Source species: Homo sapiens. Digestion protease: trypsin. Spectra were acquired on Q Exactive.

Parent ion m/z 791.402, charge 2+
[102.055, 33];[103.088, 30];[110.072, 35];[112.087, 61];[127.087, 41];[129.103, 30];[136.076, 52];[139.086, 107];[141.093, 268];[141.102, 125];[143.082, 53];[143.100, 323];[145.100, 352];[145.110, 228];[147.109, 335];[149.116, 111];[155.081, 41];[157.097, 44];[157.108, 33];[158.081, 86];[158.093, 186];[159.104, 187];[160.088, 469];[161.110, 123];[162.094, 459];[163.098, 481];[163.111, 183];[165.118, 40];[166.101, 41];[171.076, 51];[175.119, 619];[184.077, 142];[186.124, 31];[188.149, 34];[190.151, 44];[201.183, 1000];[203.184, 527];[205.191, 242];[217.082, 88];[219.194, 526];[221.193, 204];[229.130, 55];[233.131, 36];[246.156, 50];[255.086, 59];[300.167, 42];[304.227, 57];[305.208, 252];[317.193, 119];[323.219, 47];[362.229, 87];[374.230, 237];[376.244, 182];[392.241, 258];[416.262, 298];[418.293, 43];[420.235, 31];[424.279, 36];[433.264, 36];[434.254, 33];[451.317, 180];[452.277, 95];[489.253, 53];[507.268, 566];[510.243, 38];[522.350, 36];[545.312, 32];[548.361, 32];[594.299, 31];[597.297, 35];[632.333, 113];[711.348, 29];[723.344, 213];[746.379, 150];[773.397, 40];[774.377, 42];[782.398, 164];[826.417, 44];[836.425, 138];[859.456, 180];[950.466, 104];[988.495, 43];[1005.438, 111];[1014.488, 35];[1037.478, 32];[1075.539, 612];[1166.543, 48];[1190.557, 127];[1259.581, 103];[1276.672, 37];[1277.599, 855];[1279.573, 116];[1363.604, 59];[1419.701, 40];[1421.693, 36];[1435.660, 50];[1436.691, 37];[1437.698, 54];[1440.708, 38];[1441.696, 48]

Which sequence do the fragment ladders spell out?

Neutral precursor mass: 1580.789 Da, from m/z 791.402 at charge 2+.

y ladder from the C-terminus, baseline water + proton = 19.018:
y1 175.119: +156.101 = R
y2 246.156: +71.037 = A
y3 317.193: +71.037 = A
y4 416.262: +99.069 = V
y5 545.312: +129.050 = E
y6 632.333: +87.021 = S
y7 746.379: +114.046 = N
y8 859.456: +113.077 = L/I
y9 988.495: +129.039 = E
y10 1075.539: +87.044 = S
y11 1190.557: +115.018 = D
From the last y ion to the intact peptide (MH+): 391.24 = S with the terminal +304.21

Take a proton (1.007) as the start and read the b series from the N-terminus:
b1 392.241: +391.234 = S with the terminal +304.21
b2 507.268: +115.027 = D
b3 594.299: +87.031 = S
b4 723.344: +129.045 = E
b5 836.425: +113.081 = L/I
b6 950.466: +114.041 = N
b8 1166.543: +216.077 = possibly D + T, or E + S (order not shown)

For the matched peptide, [+304.2054]-SDSELNSEVAAR, the calculated mass is 1580.795 Da. The masses do not tell L from I, so that choice is not read from the ladders.

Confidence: very strong, 99%
Fragment matches: 175.12 = y1, 246.16 = y2, 317.19 = y3, 416.26 = y4, 545.31 = y5, 632.33 = y6, 746.38 = y7, 859.46 = y8, 988.50 = y9, 1075.54 = y10, 1190.56 = y11, 392.24 = b1, 507.27 = b2, 594.30 = b3, 723.34 = b4, 836.43 = b5, 950.47 = b6, 1166.54 = b8, 157.11 = y1-H2O, 158.09 = y1-NH3, 229.13 = y2-NH3, 300.17 = y3-NH3, 489.25 = b2-H2O, 782.40 = parent-H2O++, 102.06 = immonium E, 112.09 = immonium R-NH3